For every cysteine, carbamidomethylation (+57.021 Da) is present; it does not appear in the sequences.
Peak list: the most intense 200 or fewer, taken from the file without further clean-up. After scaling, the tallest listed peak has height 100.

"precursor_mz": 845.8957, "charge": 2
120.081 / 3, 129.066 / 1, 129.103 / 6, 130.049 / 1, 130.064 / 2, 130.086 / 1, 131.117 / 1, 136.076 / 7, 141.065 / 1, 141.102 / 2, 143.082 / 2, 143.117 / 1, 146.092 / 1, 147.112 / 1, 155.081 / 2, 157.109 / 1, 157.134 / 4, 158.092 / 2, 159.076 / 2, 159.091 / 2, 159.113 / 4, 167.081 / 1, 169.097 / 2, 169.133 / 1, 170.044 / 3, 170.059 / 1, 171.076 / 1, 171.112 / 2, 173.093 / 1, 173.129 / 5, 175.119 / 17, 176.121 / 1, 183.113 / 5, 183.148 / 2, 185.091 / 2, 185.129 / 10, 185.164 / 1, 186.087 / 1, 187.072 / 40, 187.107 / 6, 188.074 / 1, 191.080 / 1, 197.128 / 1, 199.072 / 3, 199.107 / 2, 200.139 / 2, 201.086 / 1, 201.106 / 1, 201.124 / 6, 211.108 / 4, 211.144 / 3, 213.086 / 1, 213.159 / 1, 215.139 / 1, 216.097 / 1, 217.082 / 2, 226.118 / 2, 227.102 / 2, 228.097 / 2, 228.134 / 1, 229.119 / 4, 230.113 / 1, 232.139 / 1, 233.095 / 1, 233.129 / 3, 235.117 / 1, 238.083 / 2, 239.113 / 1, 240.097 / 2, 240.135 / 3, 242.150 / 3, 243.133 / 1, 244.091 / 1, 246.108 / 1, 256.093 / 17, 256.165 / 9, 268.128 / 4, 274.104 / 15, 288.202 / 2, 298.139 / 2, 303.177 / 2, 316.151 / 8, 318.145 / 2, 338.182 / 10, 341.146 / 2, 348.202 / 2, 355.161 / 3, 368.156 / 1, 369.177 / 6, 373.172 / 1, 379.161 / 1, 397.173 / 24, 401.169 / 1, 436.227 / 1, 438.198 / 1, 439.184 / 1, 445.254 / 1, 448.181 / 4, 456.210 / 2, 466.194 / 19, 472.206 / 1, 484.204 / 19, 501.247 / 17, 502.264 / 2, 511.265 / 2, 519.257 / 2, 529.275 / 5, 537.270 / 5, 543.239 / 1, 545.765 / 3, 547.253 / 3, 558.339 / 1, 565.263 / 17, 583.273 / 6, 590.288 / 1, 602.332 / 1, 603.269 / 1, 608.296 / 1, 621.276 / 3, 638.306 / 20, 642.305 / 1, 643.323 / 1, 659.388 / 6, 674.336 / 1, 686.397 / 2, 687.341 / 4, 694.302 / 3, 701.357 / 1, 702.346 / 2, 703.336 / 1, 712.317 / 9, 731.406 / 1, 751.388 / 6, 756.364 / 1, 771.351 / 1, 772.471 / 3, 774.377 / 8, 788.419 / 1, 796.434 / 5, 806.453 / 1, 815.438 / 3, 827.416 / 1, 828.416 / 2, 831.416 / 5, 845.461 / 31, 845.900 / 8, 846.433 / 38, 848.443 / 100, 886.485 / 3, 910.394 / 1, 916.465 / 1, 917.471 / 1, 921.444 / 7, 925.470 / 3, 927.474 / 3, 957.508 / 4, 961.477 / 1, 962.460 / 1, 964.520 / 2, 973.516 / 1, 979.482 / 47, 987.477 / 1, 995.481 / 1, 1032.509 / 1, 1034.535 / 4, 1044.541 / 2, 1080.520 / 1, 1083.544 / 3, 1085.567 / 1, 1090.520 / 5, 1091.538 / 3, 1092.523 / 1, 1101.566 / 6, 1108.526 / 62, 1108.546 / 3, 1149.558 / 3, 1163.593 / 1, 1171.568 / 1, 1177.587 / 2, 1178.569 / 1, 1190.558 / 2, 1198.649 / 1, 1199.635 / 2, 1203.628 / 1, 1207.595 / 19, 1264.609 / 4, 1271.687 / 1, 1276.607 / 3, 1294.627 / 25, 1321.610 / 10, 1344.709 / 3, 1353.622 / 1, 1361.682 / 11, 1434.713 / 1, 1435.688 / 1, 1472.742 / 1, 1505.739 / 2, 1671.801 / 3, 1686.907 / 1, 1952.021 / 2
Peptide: (pyro)-QVGESVEMPLHYYR
Confidence: almost certain
Mods: cyclisation to pyroglutamate on the N-terminus; Formula: C76H111N19O23S; Calculated mass: 1689.7821 Da; Error: -3.1 ppm; Bond coverage: 12 of 13; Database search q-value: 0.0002; Protein match: UDP-glucose 4-epimerase (galE3, A0ABY3Z6Q0); Taxon: Streptomyces rimosus; Observed mass: 1689.777 Da
Interpreted peaks:
848.443	y6
1108.526	y8
979.482	y7
187.072	internal GE
1294.627	y10
397.173	b4
638.306	y4
1207.595	y9
484.204	b5
466.194	b5-H2O
175.119	y1
565.263	b6-H2O
256.093	internal GES-H2O
501.247	y3
274.104	internal GES
338.182	y2
712.317	b7
845.900	prec(2+)
316.151	internal ESV
136.076	imm(Y)
751.388	y5
201.124	internal VE-CO
187.107	internal SV
369.177	a4
583.273	b6
183.113	a2
1090.520	y8-H2O
831.416	y6-NH3
159.113	internal SV-CO
211.108	b2
268.128	b3
229.119	internal VE
211.144	internal PL
694.302	b7-H2O
240.135	a3
1276.607	y10-H2O
199.072	internal ES-H2O
621.276	y4-NH3
545.765	y8-H2O(2+)
348.202	internal PLH
169.097	internal SV-H2O
217.082	internal ES
1190.558	b11
298.139	internal ESV-H2O
159.076	internal GE-CO
456.210	a5
183.148	internal PL-CO
511.265	internal PLHY
158.092	y1-NH3
674.336	internal PLHYY
379.161	b4-H2O
373.172	internal VGES
703.336	y11-H2O(2+)
962.460	y7-NH3
1353.622	b12
157.109	y1-H2O
188.074	internal GE isotope
176.121	y1 isotope

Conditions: The sample originates from Streptomyces rimosus subsp. rimosus. Proteins were subjected to digestion with trypsin. Spectra from Q Exactive HF. These are deconvoluted peaks, so an ion of higher charge, the precursor included, can appear at its 1+ m/z.